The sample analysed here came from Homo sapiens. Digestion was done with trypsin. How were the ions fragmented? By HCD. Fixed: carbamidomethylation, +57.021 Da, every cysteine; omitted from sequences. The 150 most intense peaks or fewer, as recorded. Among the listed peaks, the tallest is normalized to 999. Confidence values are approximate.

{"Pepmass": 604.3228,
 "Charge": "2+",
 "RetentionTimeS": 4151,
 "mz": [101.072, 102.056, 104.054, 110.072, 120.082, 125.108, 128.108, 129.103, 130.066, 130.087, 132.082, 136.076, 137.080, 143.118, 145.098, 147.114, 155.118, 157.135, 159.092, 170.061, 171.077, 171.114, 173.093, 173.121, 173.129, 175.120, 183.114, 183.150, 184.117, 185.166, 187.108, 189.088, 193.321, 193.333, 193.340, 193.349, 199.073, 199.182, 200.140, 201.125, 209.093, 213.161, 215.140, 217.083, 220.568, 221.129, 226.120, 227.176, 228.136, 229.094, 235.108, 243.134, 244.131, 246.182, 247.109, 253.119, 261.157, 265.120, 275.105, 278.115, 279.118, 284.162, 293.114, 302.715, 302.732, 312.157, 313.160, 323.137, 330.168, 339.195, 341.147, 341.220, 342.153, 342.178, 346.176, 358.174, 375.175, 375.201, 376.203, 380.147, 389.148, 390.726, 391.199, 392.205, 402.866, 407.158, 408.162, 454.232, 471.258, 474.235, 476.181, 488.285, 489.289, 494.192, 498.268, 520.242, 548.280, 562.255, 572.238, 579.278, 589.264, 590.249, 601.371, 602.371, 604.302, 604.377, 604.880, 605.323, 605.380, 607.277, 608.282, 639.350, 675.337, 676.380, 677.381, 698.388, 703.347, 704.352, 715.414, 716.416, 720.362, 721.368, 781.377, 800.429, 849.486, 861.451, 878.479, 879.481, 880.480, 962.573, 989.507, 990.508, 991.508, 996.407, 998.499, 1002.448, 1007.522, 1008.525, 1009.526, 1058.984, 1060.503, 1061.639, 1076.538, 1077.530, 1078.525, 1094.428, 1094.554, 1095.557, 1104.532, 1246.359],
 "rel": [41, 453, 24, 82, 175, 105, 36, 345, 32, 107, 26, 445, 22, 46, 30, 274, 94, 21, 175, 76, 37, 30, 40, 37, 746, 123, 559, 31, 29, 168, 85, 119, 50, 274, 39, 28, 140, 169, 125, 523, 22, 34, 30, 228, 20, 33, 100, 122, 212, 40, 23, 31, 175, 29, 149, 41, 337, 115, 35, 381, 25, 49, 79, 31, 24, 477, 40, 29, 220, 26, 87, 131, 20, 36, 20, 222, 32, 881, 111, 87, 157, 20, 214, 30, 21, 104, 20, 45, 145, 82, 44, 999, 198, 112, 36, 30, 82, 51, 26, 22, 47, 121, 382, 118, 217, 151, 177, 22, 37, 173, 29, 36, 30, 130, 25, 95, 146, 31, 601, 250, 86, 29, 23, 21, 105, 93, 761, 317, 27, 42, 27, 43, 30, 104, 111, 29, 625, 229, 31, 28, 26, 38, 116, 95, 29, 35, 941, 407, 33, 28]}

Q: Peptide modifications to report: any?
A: No, nothing to report.

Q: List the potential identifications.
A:
- LSEYNILNNK (99%)

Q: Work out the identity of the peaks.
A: 102.056 Imm-E, 129.103 y1-H2O, 130.087 y1-NH3, 136.076 Imm-Y, 137.080 Imm-Y M+1, 147.114 y1, 173.129 a2, 183.114 b2-H2O, 184.117 b2-H2O M+1, 189.088 int SE-CO, 199.073 int SE-H2O, 199.182 int IL-CO, 200.140 int NI-CO, 201.125 b2, 217.083 int SE, 227.176 int IL, 228.136 int NI, 229.094 int NN, 244.131 y2-NH3, 261.157 y2, 265.120 int EY-CO, 275.105 int EY-H2O, 278.115 int YN, 279.118 int YN M+1, 293.114 int EY, 312.157 b3-H2O, 313.160 b3-H2O M+1, 330.168 b3, 341.220 int NIL, 342.178 int LNN, 358.174 y3-NH3, 375.201 y3, 376.203 y3 M+1, 380.147 int SEY, 389.148 int EYN-H2O, 391.199 int YNI, 392.205 int YNI M+1, 407.158 int EYN, 408.162 int EYN M+1, 471.258 y4-NH3, 488.285 y4, 489.289 y4 M+1, 494.192 int SEYN, 520.242 int EYNI, 579.278 a5, 589.264 b5-H2O, 590.249 b5-NH3, 601.371 y5, 602.371 y5 M+1, 607.277 b5, 608.282 b5 M+1, 698.388 y6-NH3, 715.414 y6, 716.416 y6 M+1, 720.362 b6, 721.368 b6 M+1, 861.451 y7-NH3, 878.479 y7, 879.481 y7 M+1, 880.480 y7 M+2, 989.507 y8-H2O, 1007.522 y8, 1008.525 y8 M+1, 1009.526 y8 M+2, 1076.538 y9-H2O, 1094.554 y9, 1095.557 y9 M+1

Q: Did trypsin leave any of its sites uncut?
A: Count: 0.

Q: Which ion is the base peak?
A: The signal at m/z 488.285 is annotated y4: the last 4 residues (LNNK), charge 1+.